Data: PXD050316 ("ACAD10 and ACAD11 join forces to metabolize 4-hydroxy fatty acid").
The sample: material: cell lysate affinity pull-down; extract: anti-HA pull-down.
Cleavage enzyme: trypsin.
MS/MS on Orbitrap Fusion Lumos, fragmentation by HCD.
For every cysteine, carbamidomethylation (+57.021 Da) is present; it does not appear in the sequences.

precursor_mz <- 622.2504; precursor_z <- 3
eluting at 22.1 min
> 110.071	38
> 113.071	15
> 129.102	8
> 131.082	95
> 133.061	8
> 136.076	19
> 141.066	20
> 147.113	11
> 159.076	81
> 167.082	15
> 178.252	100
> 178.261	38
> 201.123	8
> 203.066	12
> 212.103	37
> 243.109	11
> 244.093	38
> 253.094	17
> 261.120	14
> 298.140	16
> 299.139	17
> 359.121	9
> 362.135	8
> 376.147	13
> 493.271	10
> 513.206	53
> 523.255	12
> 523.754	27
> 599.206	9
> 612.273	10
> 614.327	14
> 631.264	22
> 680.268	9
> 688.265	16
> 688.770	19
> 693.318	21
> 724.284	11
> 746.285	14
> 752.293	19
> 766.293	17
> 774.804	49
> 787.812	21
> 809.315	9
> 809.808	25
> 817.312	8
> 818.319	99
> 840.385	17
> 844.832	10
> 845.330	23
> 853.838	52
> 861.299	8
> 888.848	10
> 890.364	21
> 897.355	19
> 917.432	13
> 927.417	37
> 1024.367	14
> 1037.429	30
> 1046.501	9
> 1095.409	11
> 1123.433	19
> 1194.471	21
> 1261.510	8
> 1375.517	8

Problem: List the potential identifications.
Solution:
1. ASASGDDSHFDYVHDQN (near certain)

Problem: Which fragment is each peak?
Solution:
ion	m/z
y14(2+)	818.319
a2	131.082
b2	159.076
y4	513.206
y15(2+)	853.838
y13(2+)	774.804
y2-NH3	244.093
immonium H	110.071
b3-H2O	212.103
y8	1037.429
y14-NH3(2+)	809.808
y15-NH3(2+)	845.330
y10(2+)	631.264
y7	890.364
b2-H2O	141.066
y16(2+)	897.355
immonium Y	136.076
y13-NH3(2+)	766.293
HD internal	253.094
y12(2+)	746.285
y2	261.120
y3	376.147
DS internal	203.066
y2-H2O	243.109
y16-NH3(2+)	888.848
y15-H2O(2+)	844.832
y5	612.273
y11-NH3(2+)	680.268
y14-H2O(2+)	809.315
y3-NH3	359.121
y1	133.061

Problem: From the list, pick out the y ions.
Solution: y1, y2, y3, y4, y5, y7, y8, y10, y12, y13, y14, y15 and y16.